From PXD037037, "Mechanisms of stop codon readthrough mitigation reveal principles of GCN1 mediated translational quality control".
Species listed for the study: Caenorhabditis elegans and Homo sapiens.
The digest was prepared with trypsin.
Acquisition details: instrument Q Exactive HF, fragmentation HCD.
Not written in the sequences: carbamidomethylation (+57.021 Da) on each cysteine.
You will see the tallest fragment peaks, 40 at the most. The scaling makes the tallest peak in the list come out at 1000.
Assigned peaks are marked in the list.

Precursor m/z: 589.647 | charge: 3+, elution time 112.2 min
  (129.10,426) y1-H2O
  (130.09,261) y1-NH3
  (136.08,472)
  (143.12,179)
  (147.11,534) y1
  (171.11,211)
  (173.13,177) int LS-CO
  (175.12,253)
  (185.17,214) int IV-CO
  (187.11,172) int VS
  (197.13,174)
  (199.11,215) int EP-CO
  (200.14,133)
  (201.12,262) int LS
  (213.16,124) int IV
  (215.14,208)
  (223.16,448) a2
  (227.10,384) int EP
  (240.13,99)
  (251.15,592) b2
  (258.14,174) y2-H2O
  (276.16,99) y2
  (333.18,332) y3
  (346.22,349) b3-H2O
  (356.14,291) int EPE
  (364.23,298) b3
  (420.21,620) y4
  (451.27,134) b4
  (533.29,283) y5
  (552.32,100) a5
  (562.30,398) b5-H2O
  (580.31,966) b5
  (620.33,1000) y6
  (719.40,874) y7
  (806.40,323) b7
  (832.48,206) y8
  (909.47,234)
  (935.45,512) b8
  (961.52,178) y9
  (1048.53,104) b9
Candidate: HILSEPEEIVSLSGEK
Match confidence: 99%
Alternatives: nothing close
Molecular formula: C77H127N19O28
Monoisotopic mass: 1765.9098 Da
Bond coverage: 13 of 15
Species: Caenorhabditis elegans
Observed mass: 1765.919 Da